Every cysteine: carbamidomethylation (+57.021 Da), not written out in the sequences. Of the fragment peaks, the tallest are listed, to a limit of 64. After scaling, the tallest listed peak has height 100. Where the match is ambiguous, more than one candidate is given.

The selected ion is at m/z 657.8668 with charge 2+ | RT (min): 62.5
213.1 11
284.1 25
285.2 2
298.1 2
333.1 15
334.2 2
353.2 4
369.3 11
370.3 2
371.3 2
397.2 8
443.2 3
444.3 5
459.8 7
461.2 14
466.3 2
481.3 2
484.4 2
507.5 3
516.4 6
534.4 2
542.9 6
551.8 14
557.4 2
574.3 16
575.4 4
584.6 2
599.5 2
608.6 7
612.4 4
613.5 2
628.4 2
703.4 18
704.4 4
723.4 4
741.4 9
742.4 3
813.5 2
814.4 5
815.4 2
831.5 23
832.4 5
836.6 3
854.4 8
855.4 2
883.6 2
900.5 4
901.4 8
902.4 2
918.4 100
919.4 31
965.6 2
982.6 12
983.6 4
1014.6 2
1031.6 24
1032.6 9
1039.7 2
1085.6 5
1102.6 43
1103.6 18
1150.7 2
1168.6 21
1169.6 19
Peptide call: VLAISQELQGEK (99%)
Modifications: none; Molecular formula: C57H99N15O20; Calculated monoisotopic mass: 1313.7191 Da; Mass error: -0.0 ppm; Matched intensity: 91%; Bonds covered: 11 of 11; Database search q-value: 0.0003; From protein: Transcription termination/antitermination protein NusA (nusA, Q5ZZV4); Organism: Mesomycoplasma hyopneumoniae; Neutral mass: 1313.719 Da
Peak labels: 213.1: b2 | 284.1: b3 | 333.1: y3 | 369.3: a4 | 397.2: b4 | 443.2: y4-H2O | 444.3: y4-NH3 | 459.8: y8^2+ | 461.2: y4 | 466.3: b5-H2O | 516.4: y9^2+ | 551.8: y10^2+ | 574.3: y5 | 575.4: y5 M+1 | 608.6: y11^2+ | 612.4: b6 | 703.4: y6 | 704.4: y6 M+1 | 723.4: b7-H2O | 741.4: b7 | 742.4: b7 M+1 | 814.4: y7-NH3 | 815.4: y7-NH3 M+1 | 831.5: y7 | 832.4: y7 M+1 | 854.4: b8 | 855.4: b8 M+1 | 900.5: y8-H2O | 901.4: y8-NH3 | 902.4: y8-NH3 M+1 | 918.4: y8 | 919.4: y8 M+1 | 982.6: b9 | 983.6: b9 M+1 | 1031.6: y9 | 1032.6: y9 M+1 | 1039.7: b10 | 1085.6: y10-NH3 | 1102.6: y10 | 1103.6: y10 M+1 | 1168.6: b11 | 1169.6: b11 M+1

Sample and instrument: Organisms in this study: Mesomycoplasma hyopneumoniae 232 and Mycoplasma feriruminatoris. Whole-proteome label-free shotgun comparison of a slow-growing mycoplasma (M. hyopneumoniae) and a fast-growing one (M. feriruminatoris) to study proteome features linked to growth rate. Cells of each species were grown in their own medium, lysed with urea or SDS buffer, with two biological replicates per condition and species. Conditions of this sample: strain: 232; material: cells; medium: Hayflick medium without glucose with 0.5% sodium pyruvate; time: 48 h growth. The digest was prepared with trypsin. Spectra from LTQ Orbitrap Velos, fragmentation method CID. Fragments were measured at unit resolution, so match them within 0.5 m/z.